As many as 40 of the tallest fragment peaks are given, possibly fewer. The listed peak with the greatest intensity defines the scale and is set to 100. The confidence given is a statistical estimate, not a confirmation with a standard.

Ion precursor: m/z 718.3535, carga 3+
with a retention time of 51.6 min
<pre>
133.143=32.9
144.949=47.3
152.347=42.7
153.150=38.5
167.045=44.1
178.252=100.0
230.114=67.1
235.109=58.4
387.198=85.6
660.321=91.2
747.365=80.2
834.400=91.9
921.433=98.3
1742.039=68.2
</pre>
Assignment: FSASQQKPVASTSSSSSVPDR
Reliability: 90%
Mods: none; Elemental formula: C89H145N27O35; Mass error: -0.4 ppm; Intensity explained: 44%; Bonds covered: 5 of 20; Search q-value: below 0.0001; Neutral mass: 2152.039 Da; Order taken from the database: F1-S2, A3-T12, S15-V18, P19-R21
Peak labels:
387.198,y3 +PDR
747.365,y7
834.400,y8 +S
921.433,y9 +S
235.109,b2 +FS

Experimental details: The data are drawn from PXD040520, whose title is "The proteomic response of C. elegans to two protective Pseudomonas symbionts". Derived from Caenorhabditis elegans. Proteins were subjected to digestion with trypsin. Run on Orbitrap Fusion Lumos, fragmented with HCD.